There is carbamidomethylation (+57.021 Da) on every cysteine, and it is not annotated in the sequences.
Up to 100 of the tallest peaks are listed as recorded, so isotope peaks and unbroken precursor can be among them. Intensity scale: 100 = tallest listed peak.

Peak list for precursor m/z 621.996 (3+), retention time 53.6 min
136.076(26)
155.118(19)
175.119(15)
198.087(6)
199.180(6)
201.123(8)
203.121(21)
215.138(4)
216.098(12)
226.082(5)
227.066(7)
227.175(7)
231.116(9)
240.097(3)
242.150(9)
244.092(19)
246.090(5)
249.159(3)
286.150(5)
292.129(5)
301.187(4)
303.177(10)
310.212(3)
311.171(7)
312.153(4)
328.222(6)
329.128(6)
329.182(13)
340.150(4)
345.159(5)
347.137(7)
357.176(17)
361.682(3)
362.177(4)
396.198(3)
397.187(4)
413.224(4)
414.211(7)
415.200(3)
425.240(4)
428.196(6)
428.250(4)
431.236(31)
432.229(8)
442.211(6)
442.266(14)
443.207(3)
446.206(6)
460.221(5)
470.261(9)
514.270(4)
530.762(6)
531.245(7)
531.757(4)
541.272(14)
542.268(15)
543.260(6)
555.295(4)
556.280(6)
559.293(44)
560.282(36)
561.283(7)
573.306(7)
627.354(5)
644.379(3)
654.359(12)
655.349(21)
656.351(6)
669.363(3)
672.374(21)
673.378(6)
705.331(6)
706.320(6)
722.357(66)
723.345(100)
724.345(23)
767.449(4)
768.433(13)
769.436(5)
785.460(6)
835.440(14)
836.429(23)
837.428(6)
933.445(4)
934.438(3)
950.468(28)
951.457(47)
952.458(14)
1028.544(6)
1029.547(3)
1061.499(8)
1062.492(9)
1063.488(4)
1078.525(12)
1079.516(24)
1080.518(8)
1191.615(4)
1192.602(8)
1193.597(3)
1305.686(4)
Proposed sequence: VMNTLLIQDIYQ(deam)QQR - probable or VMNTLLIQDIYQQ(deam)QR - outside chance
Modified residues: deamidation on Q12
Molecular formula: C81H134N22O26S
Calculated mass: 1862.9560 Da
Matched intensity: 75%
Cleavages seen: 13 of 14
Measured neutral mass: 1862.966 Da
Labelled peaks under the best match: 175.119 y1; 303.177 y2; 431.236 y3; 560.282 y4; 723.345 y5; 362.177 y5++; 836.429 y6; 951.457 y7; 1079.516 y8; 1192.602 y9; 1305.686 y10; 231.116 b2; 345.159 b3; 446.206 b4; 559.293 b5; 672.374 b6; 785.460 b7; 1028.544 b9; 286.150 y2-NH3; 413.224 y3-H2O; 414.211 y3-NH3; 543.260 y4-NH3; 706.320 y5-NH3; 933.445 y7-H2O; 1061.499 y8-H2O; 1062.492 y8-NH3; 531.245 y8-H2O++; 531.757 y8-NH3++; 428.196 b4-H2O; 541.272 b5-H2O; 542.268 b5-NH3; 654.359 b6-H2O; 655.349 b6-NH3; 767.449 b7-H2O; 768.433 b7-NH3; 203.121 a2; 644.379 a6; 198.087 NT-H2O internal; 199.180 LL-CO internal; 215.138 TL internal; 216.098 NT internal; 227.175 LL internal; 242.150 IQ internal; 244.092 QD internal; 246.090 MN internal; 310.212 TLL-H2O internal; 311.171 NTL-H2O internal; 328.222 TLL internal; 329.128 MNT-H2O internal; 329.182 NTL internal; 347.137 MNT internal; 357.176 IQD internal; 442.266 NTLL internal; 460.221 MNTL internal; 470.261 LIQD internal; 136.076 immonium Y; 561.283 y4 iso1; 656.351 b6-NH3 iso1; 673.378 b6 iso1; 724.345 y5 iso1; 769.436 b7-NH3 iso1; 837.428 y6 iso1; 952.458 y7 iso1; 1029.547 b9 iso1; 1063.488 y8-NH3 iso1; 1080.518 y8 iso1; 1193.597 y9 iso1

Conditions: Sample organism: Homo sapiens. The digest was prepared with trypsin. Fragmentation: HCD.